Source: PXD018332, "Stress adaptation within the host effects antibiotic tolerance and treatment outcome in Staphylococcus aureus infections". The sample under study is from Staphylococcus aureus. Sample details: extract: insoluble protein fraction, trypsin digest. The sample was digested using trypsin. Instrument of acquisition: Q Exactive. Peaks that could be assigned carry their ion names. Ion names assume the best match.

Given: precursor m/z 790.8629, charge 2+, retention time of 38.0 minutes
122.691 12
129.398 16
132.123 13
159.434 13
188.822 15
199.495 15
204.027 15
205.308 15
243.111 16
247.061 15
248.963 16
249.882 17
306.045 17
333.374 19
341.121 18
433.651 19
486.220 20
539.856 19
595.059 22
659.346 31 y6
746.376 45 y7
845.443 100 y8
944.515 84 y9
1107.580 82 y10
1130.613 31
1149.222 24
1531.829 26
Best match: DDDGAYVVSGNAIER
Confidence: 90%
Competing matches: none close
PTMs: none
Precursor error: -0.1 ppm
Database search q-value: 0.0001